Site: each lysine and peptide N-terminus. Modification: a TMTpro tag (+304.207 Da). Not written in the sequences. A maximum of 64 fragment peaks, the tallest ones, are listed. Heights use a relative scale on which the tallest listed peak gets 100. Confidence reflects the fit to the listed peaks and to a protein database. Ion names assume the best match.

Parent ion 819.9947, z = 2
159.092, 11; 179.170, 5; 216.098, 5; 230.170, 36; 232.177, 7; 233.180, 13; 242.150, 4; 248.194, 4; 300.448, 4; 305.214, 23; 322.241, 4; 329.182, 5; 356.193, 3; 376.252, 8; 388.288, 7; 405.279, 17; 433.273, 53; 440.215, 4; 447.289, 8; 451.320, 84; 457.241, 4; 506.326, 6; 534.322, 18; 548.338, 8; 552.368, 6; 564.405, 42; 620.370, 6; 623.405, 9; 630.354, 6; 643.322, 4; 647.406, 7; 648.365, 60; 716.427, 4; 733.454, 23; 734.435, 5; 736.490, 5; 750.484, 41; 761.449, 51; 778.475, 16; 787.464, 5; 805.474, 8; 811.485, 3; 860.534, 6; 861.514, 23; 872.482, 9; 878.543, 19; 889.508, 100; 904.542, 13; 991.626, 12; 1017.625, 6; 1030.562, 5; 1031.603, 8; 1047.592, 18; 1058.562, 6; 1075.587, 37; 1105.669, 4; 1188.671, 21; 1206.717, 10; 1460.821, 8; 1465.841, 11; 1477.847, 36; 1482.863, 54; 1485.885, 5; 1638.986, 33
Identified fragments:
- y1 +K, 451.320
- y2 +I, 564.405
- y3 +W, 750.484
- y4 +Q, 878.543
- y5 +L, 991.626
- y6 +N, 1105.669
- y7 +T, 1206.717
- b1 +Q, 433.273
- b2 +T, 534.322
- b3 +N, 648.365
- b4 +L, 761.449
- b5 +Q, 889.508
- b6 +W, 1075.587
- b7 +I, 1188.671
- y3-NH3, 733.454
- y4-H2O, 860.534
- y4-NH3, 861.514
- b3-H2O, 630.354
- b5-NH3, 872.482
- b6-NH3, 1058.562
- a1, 405.279
- a2, 506.326
- a3, 620.370
- a6, 1047.592
- parent-NH3++, 811.485
- parent, 1638.986
- internal TN, 216.098
- internal LQ, 242.150
- internal TNL, 329.182
- internal NLQ, 356.193
- internal TNLQ, 457.241
- immonium W, 159.092
- intact tag, 305.214
Leading candidate: QTNLQWIK [0.99]
Modifications: only the fixed ones | Elemental formula: C63[13C]14H125N15[15N]4O19 | Mass error: -0.1 ppm | Explained intensity: 70% | Backbone bonds with an ion: 7 of 7 | From protein: Dystrophin (DMD, P11532) | Residues: 2297-2304 | Protein's organism: Homo sapiens | Precursor neutral mass: 1637.975 Da

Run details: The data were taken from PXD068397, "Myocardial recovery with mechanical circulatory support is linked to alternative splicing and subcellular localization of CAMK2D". Organism(s): Homo sapiens. The proteins had been digested by trypsin. Instrument | Q Exactive HF-X. These are deconvoluted peaks, so an ion of higher charge, the precursor included, can appear at its 1+ m/z.